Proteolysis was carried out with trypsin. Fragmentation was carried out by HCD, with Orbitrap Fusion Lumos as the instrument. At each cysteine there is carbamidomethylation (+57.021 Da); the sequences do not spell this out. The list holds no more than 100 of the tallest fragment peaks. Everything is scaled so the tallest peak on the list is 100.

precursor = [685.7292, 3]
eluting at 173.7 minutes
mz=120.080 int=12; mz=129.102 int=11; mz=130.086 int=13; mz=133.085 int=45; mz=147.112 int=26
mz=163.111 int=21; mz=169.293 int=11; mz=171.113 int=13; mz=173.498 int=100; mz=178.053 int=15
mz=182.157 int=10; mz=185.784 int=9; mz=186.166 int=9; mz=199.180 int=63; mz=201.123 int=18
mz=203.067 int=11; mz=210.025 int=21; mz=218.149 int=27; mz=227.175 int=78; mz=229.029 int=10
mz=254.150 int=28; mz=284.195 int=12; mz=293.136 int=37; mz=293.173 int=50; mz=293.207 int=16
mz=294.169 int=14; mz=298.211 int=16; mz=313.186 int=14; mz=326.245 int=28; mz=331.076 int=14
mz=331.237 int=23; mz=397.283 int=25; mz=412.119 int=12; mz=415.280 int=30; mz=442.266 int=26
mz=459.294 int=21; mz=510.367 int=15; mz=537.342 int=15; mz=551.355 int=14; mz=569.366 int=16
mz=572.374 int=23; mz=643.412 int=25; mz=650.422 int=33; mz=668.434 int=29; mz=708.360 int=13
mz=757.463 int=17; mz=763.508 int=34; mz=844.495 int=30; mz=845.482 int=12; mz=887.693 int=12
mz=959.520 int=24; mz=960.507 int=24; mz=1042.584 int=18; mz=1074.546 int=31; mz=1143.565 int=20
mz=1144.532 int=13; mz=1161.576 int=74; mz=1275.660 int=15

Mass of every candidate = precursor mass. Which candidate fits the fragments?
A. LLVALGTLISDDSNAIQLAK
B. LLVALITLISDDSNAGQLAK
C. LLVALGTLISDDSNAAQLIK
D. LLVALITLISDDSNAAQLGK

Answer: A
Tally of matched b and y ions: 16 for A, 8 for B, 13 for C and 5 for D.

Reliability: secure
Peak assignments: 129.102 is y1-H2O, 130.086 is y1-NH3, 147.112 is y1, 171.113 is int VA, 199.180 is a2, 201.123 is y2-NH3, 203.067 is int SD, 218.149 is y2, 227.175 is b2, 284.195 is int LVA, 313.186 is int AIQ, 326.245 is b3, 331.237 is y3, 397.283 is b4, 442.266 is y4-NH3, 459.294 is y4, 510.367 is b5, 572.374 is y5, 643.412 is y6, 650.422 is b7-H2O, 668.434 is b7, 757.463 is y7, 763.508 is b8-H2O, 844.495 is y8, 959.520 is y9, 1074.546 is y10, 1143.565 is y11-H2O, 1144.532 is y11-NH3, 1161.576 is y11